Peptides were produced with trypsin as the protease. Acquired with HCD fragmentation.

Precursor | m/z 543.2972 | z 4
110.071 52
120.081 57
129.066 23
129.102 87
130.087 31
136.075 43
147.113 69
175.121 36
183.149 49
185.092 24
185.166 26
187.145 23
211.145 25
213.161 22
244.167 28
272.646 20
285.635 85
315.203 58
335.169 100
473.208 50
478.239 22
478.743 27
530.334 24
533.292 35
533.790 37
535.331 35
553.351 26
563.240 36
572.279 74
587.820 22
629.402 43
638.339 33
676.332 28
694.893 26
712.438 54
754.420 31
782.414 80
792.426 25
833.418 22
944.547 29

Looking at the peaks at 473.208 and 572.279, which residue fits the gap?
The spacing comes out at 99.071. That corresponds to valine (V), residue mass 99.068.

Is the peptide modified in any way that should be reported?
The answer is no.

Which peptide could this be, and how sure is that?
GSRGDVPILTTEDSIVSKPAK
Estimated confidence: 0.99
Could also be: n/a

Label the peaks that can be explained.
129.102: y1-18, 130.087: y1-17, 147.113: y1, 315.203: y3, 335.169: b7(2+), 473.208: b5, 530.334: y5, 572.279: b6, 587.820: y11(2+), 629.402: y6, 638.339: y12(2+), 694.893: y13(2+), 754.420: a8, 782.414: b8, 944.547: y9

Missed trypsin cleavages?
1: after R3.

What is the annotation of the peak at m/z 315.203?
The ion observed at m/z 315.203 is y3. It represents the last 3 residues (PAK), charge 1+.